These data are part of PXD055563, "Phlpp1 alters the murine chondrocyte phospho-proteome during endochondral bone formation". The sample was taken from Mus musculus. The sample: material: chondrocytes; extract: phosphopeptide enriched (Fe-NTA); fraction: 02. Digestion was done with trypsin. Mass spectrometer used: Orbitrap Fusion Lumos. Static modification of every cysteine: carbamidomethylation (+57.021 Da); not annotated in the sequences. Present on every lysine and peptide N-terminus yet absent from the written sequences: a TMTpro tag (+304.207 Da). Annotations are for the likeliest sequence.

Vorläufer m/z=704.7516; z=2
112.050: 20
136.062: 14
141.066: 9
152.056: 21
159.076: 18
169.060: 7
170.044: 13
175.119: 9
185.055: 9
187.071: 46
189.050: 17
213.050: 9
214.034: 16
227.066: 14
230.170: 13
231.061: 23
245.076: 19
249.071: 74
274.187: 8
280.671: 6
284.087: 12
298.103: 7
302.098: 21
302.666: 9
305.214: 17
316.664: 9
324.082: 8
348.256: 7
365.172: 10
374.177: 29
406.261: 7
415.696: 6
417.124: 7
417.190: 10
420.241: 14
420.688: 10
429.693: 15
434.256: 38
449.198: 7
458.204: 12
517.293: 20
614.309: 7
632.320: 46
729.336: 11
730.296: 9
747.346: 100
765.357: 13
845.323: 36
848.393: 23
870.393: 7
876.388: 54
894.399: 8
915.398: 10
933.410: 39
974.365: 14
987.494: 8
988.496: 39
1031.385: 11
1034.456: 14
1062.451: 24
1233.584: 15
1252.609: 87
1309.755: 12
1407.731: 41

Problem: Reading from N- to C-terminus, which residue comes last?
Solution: Residue: aspartate (D).

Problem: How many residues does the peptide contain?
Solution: Length: 9 residues.

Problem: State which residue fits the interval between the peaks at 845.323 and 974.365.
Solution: Between the peaks lies a gap of 129.042, matching glutamate (E), for which the residue mass is 129.043.

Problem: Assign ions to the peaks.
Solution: 249.071 -> y2, 434.256 -> b1, 730.296 -> b3, 845.323 -> b4, 974.365 -> b5, 1031.385 -> b6, 231.061 -> y2-H2O, 417.124 -> y4-H2O, 517.293 -> b2-H3PO4, 632.320 -> b3-H3PO4, 747.346 -> b4-H3PO4, 876.388 -> b5-H3PO4, 933.410 -> b6-H3PO4, 1062.451 -> b7-H3PO4, 406.261 -> a1, 284.087 -> int(DEG-H2O), 302.098 -> int(DEG), 305.214 -> tag ion

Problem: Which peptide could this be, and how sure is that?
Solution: ET[Phospho]DDEGEDD
How sure: secure, 99%
Lower-ranked matches: n/a

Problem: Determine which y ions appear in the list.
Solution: y2.

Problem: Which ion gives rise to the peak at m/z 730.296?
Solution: You are looking at b3 at m/z 730.296, which corresponds to the first 3 residues (ETD), charge 1+.

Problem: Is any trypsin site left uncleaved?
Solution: It has none.

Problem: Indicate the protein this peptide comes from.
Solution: Acidic leucine-rich nuclear phosphoprotein 32 family member B (Anp32b, Q9EST5), residues 264 to 272.